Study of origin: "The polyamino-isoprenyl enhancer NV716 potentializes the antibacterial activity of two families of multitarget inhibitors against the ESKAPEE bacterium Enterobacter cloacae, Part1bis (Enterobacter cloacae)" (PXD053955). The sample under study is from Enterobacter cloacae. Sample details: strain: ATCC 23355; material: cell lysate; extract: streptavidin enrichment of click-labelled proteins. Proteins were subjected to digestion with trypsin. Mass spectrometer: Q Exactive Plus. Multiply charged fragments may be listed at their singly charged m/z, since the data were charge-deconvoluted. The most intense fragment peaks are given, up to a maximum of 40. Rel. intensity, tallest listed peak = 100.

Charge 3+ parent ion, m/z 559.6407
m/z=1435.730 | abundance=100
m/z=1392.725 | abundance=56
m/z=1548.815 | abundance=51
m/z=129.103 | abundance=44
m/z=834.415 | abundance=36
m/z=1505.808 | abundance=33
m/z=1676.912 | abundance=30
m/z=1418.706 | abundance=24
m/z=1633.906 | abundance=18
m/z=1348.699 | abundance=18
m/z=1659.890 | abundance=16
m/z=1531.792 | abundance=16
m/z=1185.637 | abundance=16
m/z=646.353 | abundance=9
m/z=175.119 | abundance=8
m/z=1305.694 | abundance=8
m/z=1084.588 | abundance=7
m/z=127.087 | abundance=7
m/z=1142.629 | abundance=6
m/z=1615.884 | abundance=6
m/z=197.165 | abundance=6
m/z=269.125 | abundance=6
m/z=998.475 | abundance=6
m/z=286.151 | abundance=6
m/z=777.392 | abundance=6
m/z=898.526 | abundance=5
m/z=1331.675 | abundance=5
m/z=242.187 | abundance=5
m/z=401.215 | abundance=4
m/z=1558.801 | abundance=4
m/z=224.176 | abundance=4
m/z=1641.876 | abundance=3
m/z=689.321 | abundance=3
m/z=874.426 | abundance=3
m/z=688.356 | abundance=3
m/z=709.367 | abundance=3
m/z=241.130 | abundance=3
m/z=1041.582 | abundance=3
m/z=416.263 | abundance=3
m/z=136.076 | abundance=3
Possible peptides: unknown
Neutral mass: 1675.900 Da